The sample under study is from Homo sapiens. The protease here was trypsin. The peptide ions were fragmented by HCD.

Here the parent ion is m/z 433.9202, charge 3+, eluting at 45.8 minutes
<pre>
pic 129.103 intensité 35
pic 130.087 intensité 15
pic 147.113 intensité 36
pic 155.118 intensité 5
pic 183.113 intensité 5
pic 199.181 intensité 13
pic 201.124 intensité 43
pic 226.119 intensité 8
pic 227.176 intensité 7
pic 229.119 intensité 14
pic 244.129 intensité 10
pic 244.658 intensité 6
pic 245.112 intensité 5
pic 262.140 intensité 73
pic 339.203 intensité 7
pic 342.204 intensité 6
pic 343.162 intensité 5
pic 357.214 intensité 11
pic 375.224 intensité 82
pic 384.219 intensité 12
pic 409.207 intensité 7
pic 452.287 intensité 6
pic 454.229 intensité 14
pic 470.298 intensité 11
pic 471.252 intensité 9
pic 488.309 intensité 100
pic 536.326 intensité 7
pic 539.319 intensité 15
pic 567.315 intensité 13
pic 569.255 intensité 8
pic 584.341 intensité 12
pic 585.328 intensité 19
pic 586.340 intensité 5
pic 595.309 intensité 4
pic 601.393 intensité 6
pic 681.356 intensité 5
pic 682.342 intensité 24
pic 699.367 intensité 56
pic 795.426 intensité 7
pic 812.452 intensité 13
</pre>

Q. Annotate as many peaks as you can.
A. 147.113 = y1 +K, 262.140 = y2 +D, 375.224 = y3 +L, 488.309 = y4 +L, 244.658 = y4^2+, 601.393 = y5 +I, 536.326 = y9^2+, 229.119 = b2 +DL, 357.214 = b3 +K, 470.298 = b4 +L, 585.328 = b5 +D, 699.367 = b6 +N, 812.452 = b7 +I, 129.103 = y1-18, 130.087 = y1-17, 244.129 = y2-18, 245.112 = y2-17, 339.203 = b3-18, 452.287 = b4-18, 567.315 = b5-18, 681.356 = b6-18, 682.342 = b6-17, 795.426 = b7-17, 201.124 = a2, 199.181 = int IL-28, 227.176 = int IL, 342.204 = int LLD, 343.162 = int LDN

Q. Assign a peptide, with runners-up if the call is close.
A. DLKLDNILLDK
Confidence: 99%
Other possibilities: none close

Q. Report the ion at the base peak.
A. Ion: y4. m/z: 488.309. Corresponds to the last 4 residues (LLDK), charge 1+.